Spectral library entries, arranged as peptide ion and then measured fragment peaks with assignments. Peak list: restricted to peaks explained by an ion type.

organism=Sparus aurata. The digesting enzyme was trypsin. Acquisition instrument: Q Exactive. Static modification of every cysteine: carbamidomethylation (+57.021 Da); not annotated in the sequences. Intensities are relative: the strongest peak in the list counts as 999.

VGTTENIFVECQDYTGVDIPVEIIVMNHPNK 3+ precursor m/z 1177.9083
244.093 45 internal-EN
261.157 32 y2
272.123 42 internal-GVD
289.096 31 internal-CQ
326.171 179 internal-DIP
341.182 42 b4-H2O
358.209 118 y3
373.171 82 internal-TGVD
375.202 34 internal-NIF
404.123 69 internal-CQD
439.255 120 internal-IPVE
470.223 39 b5-H2O
477.256 48 y4-H2O
495.268 74 y4
533.166 31 internal-ECQD
552.339 65 internal-PVEII
585.251 83 b6-NH3
602.278 54 b6
609.309 109 y5
651.406 53 internal-PVEIIV
687.368 44 y12-NH3 2+
695.878 148 y12 2+
697.352 91 b7-H2O
698.336 115 b7-NH3
715.361 145 b7
740.350 192 y6
839.419 256 y7
844.418 48 b8-H2O
845.409 82 b8-NH3
862.426 97 b8
943.486 61 b9-H2O
952.504 226 y8
961.501 130 b9
1065.584 120 y9
1090.543 50 b10
1194.631 122 y10
1293.698 68 y11
1373.723 60 y12-NH3
1374.731 79 y12-NH3 isotope
1390.752 999 y12
1493.647 36 b13
1494.662 36 b13 isotope
1503.840 116 y13
1618.865 190 y14
1774.949 119 y16
1876.005 43 y17
1877.003 60 y17 isotope
Certainty: near certain